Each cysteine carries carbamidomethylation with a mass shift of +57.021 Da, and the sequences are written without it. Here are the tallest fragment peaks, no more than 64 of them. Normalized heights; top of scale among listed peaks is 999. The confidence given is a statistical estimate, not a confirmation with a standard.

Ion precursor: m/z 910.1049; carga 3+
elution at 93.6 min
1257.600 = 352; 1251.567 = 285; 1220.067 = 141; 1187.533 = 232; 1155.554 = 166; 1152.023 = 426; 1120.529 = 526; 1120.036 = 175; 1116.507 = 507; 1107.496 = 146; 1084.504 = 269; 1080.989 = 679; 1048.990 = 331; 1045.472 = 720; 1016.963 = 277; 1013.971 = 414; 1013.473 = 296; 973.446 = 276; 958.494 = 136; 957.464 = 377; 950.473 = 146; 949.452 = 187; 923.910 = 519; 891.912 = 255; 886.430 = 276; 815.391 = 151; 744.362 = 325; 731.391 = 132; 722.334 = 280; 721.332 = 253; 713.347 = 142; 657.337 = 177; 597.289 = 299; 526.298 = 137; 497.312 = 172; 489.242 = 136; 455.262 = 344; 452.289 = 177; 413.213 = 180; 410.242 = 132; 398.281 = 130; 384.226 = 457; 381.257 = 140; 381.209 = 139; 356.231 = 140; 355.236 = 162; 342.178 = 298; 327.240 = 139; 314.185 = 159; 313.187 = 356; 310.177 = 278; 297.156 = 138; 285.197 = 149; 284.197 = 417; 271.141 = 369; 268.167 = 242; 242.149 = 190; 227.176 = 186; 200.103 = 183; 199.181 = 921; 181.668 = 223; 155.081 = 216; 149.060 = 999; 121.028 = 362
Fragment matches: 310.177 = y2 +YK, 381.209 = y3 +A, 597.289 = y5 +SE, 744.362 = y6 +F, 815.391 = y7 +A, 886.430 = y8 +A, 957.464 = y9 +A, 1120.529 = y10 +Y, 1257.600 = y11 +H, 923.910 = y17++, 973.446 = y18++ +V, 1016.963 = y19++ +S, 1045.472 = y20++ +G, 1080.989 = y21++ +A, 1116.507 = y22++ +A, 1152.023 = y23++ +A, 1187.533 = y24++ +A, 1251.567 = y26++ +GA, 227.176 = b2 +LI, 284.197 = b3 +G, 355.236 = b4 +A, 497.312 = b6 +AA, 891.912 = y17-CH4SO++, 1013.473 = y20-CH4SO++, 1048.990 = y21-CH4SO++, 1084.504 = y22-CH4SO++, 1107.496 = y22-H2O++, 199.181 = a2, 327.240 = a4, 200.103 = QA internal, 242.149 = IGA internal, 271.141 = GAAA internal, 313.187 = IGAA internal, 1013.971 = y20-CH4SO++ M+1
Shortlist: {"LIGAAAAAGSVGQADAM(+15.99)HYAAAFSEAYK": "high, 99%"}
Modifications: oxidation on M17
Calculated monoisotopic mass: 2727.2963 Da
Share of listed intensity explained: 63%
Precursor neutral mass: 2727.293 Da
Residues the ladder does not order: G12-M17, S24-E25, Y27-K28

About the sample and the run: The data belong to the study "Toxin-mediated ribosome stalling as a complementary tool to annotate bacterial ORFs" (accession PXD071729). Taxon: Mycobacterium tuberculosis H37Rv. The sample was digested using trypsin. The measurements were made on Orbitrap Eclipse.